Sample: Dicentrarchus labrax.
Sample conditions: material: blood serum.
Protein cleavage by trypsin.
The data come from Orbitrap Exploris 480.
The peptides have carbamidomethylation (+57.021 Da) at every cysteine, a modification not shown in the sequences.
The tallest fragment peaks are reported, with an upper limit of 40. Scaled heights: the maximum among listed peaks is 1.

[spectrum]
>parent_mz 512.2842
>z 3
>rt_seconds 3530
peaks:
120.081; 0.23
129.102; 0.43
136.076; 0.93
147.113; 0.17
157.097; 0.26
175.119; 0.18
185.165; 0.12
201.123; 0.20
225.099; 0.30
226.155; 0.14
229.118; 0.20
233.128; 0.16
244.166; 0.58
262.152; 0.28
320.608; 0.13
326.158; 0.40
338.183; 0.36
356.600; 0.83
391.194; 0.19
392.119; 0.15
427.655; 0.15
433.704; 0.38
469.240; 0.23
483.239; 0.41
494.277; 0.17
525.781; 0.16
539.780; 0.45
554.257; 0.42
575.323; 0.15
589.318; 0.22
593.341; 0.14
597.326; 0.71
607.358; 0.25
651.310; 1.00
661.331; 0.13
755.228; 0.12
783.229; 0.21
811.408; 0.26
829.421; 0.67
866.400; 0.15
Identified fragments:
661.33 y(6)
829.42 y(8)
157.10 b(2)
593.34 b(6)
811.41 y(8)-H2O
575.32 b(6)-H2O
129.10 a(2)
120.08 immonium F
Best candidate: VGVISHIPAGISHTF [fairly confident]
Modified residues: none
Molecular formula: C71H111N19O19
Monoisotopic mass: 1533.8304 Da
Error: +0.3 ppm
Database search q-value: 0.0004
Protein match: Fucose binding lectin (B5AXH0)
Peptide ends: one end was not made by the enzyme
Order not fixed by the main ion series: V1-G2, V3-H6, P8-A9, G10-F15